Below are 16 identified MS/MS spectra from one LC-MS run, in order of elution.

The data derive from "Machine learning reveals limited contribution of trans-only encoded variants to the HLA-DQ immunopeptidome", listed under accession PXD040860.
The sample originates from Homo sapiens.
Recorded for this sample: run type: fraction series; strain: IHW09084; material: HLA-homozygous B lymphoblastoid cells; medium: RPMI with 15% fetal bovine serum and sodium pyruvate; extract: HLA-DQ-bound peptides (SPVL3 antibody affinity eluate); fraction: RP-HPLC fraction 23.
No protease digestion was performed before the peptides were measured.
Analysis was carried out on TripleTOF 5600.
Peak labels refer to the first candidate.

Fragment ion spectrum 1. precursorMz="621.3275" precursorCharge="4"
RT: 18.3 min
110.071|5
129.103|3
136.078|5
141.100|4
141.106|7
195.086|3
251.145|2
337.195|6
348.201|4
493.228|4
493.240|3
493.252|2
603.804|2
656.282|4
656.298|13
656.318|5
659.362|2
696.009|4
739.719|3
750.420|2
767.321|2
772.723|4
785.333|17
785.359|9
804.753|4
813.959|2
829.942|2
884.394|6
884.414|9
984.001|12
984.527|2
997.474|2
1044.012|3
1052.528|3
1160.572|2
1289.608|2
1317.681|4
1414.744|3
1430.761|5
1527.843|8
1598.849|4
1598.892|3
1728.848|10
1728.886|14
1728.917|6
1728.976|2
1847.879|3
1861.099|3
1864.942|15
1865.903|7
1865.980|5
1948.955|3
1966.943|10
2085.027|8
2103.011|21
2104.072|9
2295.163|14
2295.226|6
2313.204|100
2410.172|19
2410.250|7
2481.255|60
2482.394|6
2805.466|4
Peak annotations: H immonium 110.071, Y immonium 136.078, a2 141.100, y5 493.240, y6 656.298, y19^3 739.719, y7-H2O 767.321, y7 785.333, y8 884.414, y17^2 984.001, y18-NH3^2 1044.012, y18^2 1052.528, y10 1160.572, y11 1289.608, b14 1598.892, y15 1728.886, y16 1865.980, y17-H2O 1948.955, y18 2104.072
Likeliest peptide: APPIHTHGLIREYIVEYSRSGS
Posterior probability: 99%

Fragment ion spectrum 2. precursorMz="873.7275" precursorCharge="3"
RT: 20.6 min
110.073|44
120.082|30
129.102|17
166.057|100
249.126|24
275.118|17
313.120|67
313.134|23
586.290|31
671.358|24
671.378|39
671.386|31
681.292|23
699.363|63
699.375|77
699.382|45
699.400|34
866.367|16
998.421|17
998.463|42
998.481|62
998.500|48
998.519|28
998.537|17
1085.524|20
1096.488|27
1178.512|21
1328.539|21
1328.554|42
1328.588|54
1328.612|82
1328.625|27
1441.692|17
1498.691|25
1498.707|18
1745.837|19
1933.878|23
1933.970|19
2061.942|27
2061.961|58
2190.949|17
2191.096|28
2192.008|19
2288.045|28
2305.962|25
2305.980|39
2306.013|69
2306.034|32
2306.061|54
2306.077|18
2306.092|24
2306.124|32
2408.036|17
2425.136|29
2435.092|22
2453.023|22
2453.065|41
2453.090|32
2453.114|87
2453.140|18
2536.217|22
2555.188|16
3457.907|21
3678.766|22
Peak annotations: H immonium 110.073, F immonium 120.082, y2 313.120, b5 586.290, a6 671.378, b6 699.375, b9 998.481, b10 1085.524, b12 1328.612, b13 1441.692, b14 1498.707, b16-H2O 1745.837, b18 1933.970, b20 2192.008
Likeliest peptide: SLDRNLPSDSQDLGQHGLEEDFM[Oxidation]
Posterior probability: 90%

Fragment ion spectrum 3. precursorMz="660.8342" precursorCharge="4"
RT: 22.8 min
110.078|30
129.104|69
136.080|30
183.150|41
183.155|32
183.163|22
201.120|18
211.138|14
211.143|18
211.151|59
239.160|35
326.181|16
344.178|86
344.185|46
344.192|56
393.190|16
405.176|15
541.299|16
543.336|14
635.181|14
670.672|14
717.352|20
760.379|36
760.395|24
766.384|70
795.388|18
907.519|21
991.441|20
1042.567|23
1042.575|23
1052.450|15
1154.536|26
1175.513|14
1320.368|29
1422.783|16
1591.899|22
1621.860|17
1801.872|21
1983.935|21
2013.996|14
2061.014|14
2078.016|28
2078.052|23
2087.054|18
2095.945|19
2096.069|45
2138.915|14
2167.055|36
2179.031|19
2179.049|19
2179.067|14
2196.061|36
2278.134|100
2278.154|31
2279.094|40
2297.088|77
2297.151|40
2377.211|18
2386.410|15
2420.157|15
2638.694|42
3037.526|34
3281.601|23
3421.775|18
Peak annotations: a2 183.150, b2 211.143, y3 344.185, b17^3 670.672, b20^3 766.384, b9 1042.575, b12 1422.783, b19-NH3 2179.067, b19 2196.061, b20-H2O 2279.094, b20 2297.151, b21-NH3 2377.211
Likeliest peptide: LPDKTLQFVKDHPLM[Oxidation]DDSVTPID
Posterior probability: 90%

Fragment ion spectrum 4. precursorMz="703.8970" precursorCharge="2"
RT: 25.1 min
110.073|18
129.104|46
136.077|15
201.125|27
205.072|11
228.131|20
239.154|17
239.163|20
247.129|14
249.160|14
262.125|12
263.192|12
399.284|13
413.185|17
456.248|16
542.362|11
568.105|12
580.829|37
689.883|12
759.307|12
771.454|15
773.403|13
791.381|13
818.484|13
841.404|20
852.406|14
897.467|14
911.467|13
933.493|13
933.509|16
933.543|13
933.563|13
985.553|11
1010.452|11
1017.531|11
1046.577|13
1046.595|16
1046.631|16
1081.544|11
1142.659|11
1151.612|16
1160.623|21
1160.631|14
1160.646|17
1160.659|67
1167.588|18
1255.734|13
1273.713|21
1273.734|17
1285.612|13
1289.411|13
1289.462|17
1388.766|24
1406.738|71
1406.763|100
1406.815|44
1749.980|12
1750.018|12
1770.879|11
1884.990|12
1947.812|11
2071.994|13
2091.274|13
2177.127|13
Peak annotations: Y immonium 136.077, y2 247.129, y4-H2O 456.248, b5 542.362, b10^2 580.829, b8 933.543, b9 1046.631, b10-H2O 1142.659, b10 1160.659, b11-H2O 1255.734, b11 1273.734
Likeliest peptide: KKLTAYLDLNLD
Posterior probability: 90%

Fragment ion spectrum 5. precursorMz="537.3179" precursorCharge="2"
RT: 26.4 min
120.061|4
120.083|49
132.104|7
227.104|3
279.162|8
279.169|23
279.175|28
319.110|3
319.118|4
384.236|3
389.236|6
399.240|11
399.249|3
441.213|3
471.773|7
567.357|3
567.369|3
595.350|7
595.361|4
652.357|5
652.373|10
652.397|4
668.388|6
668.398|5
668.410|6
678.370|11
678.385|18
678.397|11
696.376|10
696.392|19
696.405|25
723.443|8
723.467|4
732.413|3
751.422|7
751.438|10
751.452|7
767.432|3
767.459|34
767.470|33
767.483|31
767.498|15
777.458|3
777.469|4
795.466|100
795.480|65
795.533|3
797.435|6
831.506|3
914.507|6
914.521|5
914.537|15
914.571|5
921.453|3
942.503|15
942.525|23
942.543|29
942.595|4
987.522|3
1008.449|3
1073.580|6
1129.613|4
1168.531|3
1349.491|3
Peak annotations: F immonium 120.083, y1 132.104, y2 279.169, b7-H2O^2 389.236, b3 399.240, b8^2 471.773, b5 595.361, a6 668.410, b6-H2O 678.397, b6 696.405, a7 767.483, b7-H2O 777.458, b7 795.466, y7 831.506, b8 942.543
Likeliest peptide: IERPVTVFL
Posterior probability: 99%

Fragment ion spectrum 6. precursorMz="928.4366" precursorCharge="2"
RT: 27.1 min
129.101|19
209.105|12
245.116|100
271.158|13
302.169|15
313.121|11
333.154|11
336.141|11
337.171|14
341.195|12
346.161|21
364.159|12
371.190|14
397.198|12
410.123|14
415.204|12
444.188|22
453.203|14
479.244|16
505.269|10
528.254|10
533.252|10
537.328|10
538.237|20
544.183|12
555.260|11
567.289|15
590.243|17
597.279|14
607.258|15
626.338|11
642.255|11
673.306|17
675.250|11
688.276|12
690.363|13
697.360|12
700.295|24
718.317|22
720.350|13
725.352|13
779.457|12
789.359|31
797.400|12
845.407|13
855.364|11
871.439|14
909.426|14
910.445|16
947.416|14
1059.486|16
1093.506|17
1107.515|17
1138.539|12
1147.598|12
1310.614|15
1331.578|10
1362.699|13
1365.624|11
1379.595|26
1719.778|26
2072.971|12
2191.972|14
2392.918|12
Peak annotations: y2 245.116, b3 313.121, y3 346.161, b4-NH3 410.123, b5-NH3 538.237, b5 555.260, b6-H2O 700.295, b6 718.317, b7 789.359, b15-H2O^2 797.400, b9 947.416, b12 1310.614
Likeliest peptide: [Gln->pyro-Glu]-QSNNKYAASSYLSLTPE
Posterior probability: 90%

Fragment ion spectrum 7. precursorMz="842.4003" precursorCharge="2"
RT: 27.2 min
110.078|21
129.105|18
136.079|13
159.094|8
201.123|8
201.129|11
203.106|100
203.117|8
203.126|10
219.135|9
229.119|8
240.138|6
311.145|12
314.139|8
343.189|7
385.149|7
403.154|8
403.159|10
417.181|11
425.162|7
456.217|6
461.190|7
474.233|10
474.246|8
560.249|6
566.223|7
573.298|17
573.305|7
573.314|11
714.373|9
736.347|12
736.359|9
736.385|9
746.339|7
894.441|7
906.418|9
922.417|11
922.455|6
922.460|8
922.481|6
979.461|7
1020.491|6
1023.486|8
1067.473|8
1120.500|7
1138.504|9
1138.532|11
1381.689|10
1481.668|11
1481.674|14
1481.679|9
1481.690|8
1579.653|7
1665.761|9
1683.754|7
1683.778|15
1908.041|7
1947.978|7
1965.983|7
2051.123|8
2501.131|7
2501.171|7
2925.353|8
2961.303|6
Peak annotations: W immonium 159.094, y2 203.106, y3-H2O 314.139, int WTD-H2O 385.149, int WTD 403.159, b4 474.233, int YWTD 566.223, b5 573.305, b6 736.359, b7 922.455, b8 1023.486, b9-H2O 1120.500, b9 1138.532, b12 1481.690, p 1683.778
Likeliest peptide: VDKMVYWTDITEPS
Posterior probability: 99%

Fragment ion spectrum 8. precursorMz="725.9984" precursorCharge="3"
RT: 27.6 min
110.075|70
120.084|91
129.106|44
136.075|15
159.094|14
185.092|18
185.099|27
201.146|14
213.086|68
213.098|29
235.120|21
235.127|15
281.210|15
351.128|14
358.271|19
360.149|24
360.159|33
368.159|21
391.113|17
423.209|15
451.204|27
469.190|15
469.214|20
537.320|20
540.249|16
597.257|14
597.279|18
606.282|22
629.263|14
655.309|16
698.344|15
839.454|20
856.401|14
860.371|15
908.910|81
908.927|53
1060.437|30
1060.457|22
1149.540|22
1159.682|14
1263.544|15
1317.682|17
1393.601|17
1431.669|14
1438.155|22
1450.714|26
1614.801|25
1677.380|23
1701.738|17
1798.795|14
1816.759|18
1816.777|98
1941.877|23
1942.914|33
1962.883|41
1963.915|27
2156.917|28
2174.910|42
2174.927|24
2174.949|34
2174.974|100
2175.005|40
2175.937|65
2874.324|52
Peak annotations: F immonium 120.084, a2 185.092, b2 213.086, y2-H2O 235.120, b3 360.159, y3 368.159, y4-H2O 451.204, y4 469.214, y18^3 655.309, y17^2 908.927, y9 1060.457, y13 1431.669, y17-H2O 1798.795, y18 1963.915
Likeliest peptide: DPFPNSSTAAKSFEDLTDHP
Posterior probability: 90%

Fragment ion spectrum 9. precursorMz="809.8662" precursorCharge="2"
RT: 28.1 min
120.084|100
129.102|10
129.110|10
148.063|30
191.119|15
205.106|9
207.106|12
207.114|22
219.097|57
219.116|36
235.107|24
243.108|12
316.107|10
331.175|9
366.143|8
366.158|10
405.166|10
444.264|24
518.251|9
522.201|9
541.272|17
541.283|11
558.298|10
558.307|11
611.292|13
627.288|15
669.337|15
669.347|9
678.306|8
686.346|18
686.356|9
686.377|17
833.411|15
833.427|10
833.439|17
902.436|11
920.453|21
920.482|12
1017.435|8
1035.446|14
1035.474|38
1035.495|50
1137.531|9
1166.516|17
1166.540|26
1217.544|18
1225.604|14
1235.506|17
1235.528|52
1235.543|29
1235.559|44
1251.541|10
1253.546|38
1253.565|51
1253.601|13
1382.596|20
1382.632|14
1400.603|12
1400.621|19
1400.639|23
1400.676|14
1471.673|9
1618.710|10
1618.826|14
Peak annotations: y1 148.063, y2 219.097, b3 331.175, b4 444.264, b9^2 518.251, b5-NH3 541.283, b5 558.307, b11^2 627.288, b6-NH3 669.337, b6 686.356, b7 833.439, b8 920.453, b9 1035.495, b10 1166.540, b11-H2O 1235.559, b11 1253.565, b12-H2O 1382.632, b12 1400.639, b13 1471.673
Likeliest peptide: KMALNQFSDMSFAE
Posterior probability: 99%

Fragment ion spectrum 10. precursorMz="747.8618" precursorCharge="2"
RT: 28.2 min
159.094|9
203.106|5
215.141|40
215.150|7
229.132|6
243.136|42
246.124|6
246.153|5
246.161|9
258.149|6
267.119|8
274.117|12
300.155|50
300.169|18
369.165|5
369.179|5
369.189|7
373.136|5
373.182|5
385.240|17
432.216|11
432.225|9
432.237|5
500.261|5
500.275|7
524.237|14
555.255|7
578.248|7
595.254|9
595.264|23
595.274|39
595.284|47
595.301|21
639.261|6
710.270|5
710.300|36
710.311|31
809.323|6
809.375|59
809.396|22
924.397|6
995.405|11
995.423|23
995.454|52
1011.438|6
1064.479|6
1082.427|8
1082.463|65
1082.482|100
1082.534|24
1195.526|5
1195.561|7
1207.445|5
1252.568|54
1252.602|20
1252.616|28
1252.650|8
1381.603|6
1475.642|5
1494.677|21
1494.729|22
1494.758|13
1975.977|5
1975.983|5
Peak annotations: W immonium 159.094, a2 215.141, y2-NH3 229.132, b2 243.136, int SW-CO 246.124, y2 246.153, int SW 274.117, b3 300.155, y4 432.216, b5 500.275, y5-NH3 578.248, y5 595.284, y6 710.311, y7 809.375, y8 995.454, y9-H2O 1064.479, y9 1082.482, y10 1195.561, y11 1252.602
Likeliest peptide: LEGLSWVDYGERA
Posterior probability: 99%

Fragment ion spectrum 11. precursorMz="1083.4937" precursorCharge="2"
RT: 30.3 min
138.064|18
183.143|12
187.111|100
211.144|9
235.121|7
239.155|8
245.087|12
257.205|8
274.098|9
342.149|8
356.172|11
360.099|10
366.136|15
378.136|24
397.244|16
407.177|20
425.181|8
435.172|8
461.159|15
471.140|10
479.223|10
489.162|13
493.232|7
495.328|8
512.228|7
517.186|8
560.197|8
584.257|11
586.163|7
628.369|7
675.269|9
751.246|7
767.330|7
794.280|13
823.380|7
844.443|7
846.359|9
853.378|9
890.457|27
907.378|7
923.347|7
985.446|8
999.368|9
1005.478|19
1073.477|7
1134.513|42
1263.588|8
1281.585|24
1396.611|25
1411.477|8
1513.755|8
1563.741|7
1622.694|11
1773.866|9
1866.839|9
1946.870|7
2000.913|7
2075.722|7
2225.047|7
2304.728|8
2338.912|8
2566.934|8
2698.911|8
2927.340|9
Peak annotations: y2 187.111, b2-NH3 211.144, int DDE 360.099, y4 397.244, b5-H2O 495.328, b6 628.369, b8 890.457, b9 1005.478, b10 1134.513, b11-H2O 1263.588, b11 1281.585, b12 1396.611, b14-H2O 1622.694
Likeliest peptide: KVLATDFDDEFDDEEPLPA
Posterior probability: 90%

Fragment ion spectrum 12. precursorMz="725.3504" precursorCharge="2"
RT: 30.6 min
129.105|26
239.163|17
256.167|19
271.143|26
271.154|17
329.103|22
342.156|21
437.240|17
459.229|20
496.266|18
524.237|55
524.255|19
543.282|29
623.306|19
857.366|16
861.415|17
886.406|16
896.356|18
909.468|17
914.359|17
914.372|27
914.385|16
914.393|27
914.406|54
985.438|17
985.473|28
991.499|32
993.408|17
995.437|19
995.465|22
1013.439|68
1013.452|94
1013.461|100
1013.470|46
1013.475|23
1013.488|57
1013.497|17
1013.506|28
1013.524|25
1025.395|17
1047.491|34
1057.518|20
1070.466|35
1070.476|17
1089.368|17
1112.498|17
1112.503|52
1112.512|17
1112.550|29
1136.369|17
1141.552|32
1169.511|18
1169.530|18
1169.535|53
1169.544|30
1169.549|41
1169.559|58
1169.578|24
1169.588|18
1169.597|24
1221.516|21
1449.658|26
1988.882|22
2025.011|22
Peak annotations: y4 437.240, b5 524.255, b8 857.366, a9 886.406, b9 914.406, a10 985.473, b10-H2O 995.465, b10 1013.470, b11 1112.550, b12 1169.559
Likeliest peptide: DTLGHFADGVVGVY
Posterior probability: 90%

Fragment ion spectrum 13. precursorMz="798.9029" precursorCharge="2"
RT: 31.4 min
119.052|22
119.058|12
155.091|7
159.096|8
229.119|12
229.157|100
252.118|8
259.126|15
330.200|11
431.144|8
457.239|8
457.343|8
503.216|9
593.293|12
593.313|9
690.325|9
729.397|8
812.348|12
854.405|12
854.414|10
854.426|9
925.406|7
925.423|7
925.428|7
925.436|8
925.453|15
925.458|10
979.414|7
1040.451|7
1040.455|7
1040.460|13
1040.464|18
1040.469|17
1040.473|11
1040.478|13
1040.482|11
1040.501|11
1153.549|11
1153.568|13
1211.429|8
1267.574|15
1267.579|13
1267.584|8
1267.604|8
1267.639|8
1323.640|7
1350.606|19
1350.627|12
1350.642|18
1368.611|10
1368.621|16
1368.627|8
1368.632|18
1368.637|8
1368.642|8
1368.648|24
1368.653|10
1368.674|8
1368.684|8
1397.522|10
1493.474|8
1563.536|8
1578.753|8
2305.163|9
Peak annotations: b2 229.119, y2 229.157, y3 330.200, b5 593.313, b6-NH3 690.325, b7 854.414, b8 925.453, b9 1040.478, b10 1153.568, b11 1267.604, b12-H2O 1350.642, b12 1368.653, y12 1368.684
Likeliest peptide: IDLNHNFADLNTPL
Posterior probability: 99%

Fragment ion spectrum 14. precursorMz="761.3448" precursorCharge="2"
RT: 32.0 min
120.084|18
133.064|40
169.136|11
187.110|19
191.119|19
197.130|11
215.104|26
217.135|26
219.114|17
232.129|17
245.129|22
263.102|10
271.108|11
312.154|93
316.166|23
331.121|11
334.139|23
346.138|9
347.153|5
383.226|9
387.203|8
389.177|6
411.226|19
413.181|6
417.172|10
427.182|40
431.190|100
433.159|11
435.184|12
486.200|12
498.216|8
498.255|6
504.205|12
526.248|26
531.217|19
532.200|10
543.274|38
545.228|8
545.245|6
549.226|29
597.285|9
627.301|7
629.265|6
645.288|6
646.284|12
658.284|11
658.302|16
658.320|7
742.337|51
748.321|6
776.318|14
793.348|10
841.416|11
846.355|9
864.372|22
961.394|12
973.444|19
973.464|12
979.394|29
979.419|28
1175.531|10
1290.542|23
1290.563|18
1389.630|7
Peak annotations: a2 191.119, y2-NH3 215.104, b2 219.114, y2 232.129, int DPV 312.154, int PFA 316.166, int DTN 331.121, b3 334.139, y3 347.153, int PVDV 411.226, b4-H2O 417.172, int DPVD 427.182, int PFAD 431.190, b4 435.184, y5-NH3 526.248, b5-H2O 531.217, b5-NH3 532.200, y5 543.274, b5 549.226, b6-NH3 629.265, b6 646.284, y6 658.302, b7-NH3 776.318, b7 793.348, b8 864.372, b9-H2O 961.394, y9 973.464, b9 979.419, b11 1175.531, b12 1290.563, b13 1389.630
Likeliest peptide: AFDTNPFADPVDVN
Posterior probability: 99%

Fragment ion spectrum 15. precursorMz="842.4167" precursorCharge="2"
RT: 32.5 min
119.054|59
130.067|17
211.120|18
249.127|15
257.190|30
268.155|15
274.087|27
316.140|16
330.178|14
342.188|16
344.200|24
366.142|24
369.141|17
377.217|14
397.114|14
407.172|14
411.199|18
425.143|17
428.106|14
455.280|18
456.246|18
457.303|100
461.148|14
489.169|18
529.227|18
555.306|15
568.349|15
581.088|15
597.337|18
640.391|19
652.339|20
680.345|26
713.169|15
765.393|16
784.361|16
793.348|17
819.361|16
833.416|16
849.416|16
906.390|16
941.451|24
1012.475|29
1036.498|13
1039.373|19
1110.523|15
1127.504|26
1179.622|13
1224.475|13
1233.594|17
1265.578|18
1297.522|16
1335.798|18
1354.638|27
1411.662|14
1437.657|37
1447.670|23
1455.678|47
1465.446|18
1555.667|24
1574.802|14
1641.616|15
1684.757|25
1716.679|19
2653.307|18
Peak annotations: a6 652.339, b6 680.345, p-H2O^2 833.416, b8 941.451, b9 1012.475, b10 1127.504, b12 1354.638, b13-H2O 1437.657, b13 1455.678
Likeliest peptide: SIDLNHNFADLNTPL
Posterior probability: 90%

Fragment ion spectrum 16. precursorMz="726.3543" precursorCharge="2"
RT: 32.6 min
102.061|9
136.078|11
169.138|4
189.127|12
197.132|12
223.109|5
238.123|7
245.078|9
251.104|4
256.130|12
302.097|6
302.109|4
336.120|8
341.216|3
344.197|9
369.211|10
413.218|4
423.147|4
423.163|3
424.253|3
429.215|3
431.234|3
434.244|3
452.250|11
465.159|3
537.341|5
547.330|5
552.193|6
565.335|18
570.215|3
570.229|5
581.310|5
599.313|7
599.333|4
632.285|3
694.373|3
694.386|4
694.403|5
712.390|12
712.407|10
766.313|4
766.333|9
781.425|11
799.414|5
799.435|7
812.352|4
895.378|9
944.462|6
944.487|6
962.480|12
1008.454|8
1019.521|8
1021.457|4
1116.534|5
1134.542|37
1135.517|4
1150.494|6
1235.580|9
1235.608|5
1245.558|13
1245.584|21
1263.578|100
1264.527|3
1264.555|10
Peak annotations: Y immonium 136.078, y2 189.127, int SY-CO 223.109, int DE 245.078, int SY 251.104, int PGT 256.130, int GDE 302.097, int YGD 336.120, a4 341.216, int PVF 344.197, b4 369.211, int PGTPV 452.250, int YGDE 465.159, a6 537.341, b6-H2O 547.330, b6 565.335, b7-H2O 694.386, b7 712.407, b8-H2O 781.425, b8 799.435, b9-H2O 944.487, b9 962.480, b10 1019.521, b11-H2O 1116.534, b11 1134.542, b12-H2O 1245.584, b12 1263.578
Likeliest peptide: LPGTPVFSYGDEIG
Posterior probability: 98%